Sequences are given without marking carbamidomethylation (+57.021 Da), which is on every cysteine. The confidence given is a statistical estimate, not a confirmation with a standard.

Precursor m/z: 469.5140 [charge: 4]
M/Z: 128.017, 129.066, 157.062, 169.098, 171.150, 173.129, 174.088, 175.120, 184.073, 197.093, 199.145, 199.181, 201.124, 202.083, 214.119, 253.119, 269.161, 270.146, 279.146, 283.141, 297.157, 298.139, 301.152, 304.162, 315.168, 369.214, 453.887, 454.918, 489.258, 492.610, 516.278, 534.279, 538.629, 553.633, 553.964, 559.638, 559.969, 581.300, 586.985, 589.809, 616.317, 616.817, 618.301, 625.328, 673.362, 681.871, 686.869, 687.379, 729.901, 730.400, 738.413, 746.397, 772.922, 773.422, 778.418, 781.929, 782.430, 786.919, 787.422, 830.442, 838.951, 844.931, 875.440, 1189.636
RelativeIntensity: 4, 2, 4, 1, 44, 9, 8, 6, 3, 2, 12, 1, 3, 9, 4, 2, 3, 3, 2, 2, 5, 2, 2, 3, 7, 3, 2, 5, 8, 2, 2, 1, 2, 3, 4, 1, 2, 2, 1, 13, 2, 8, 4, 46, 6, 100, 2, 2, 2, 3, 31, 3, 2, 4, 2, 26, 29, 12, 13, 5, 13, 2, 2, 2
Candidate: VVNSILAFREKEWQR
Reliability: firm
Formula: C85H135N25O23
Calculated monoisotopic mass: 1874.0163 Da
Mass error: +5.7 ppm
Cleavages seen: 12 of 14
Fragment annotation: {"175.12": "y1", "489.26": "y3", "618.30": "y4", "746.40": "y5", "875.44": "y6", "516.28": "y7++", "589.81": "y8++", "625.33": "y9++", "681.87": "y10++", "454.92": "y10+++", "738.41": "y11++", "492.61": "y11+++", "781.93": "y12++", "838.95": "y13++", "559.64": "y13+++", "199.15": "b2", "581.30": "y8-NH3++", "616.32": "y9-H2O++", "616.82": "y9-NH3++", "673.36": "y10-NH3++", "729.90": "y11-NH3++", "772.92": "y12-H2O++", "773.42": "y12-NH3++", "830.44": "y13-NH3++", "778.42": "b13-NH3++", "171.15": "a2", "173.13": "int SI-CO", "174.09": "int NS-CO", "184.07": "int NS-H2O", "201.12": "int SI", "202.08": "int NS", "214.12": "int VN", "283.14": "int VNS-H2O", "297.16": "int NSI-H2O", "301.15": "int VNS", "315.17": "int NSI", "559.97": "y13+++ iso1", "730.40": "y11-NH3++ iso1", "782.43": "y12++ iso1"}

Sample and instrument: The sample originates from Homo sapiens. Digestion: trypsin. Ion dissociation was performed by HCD.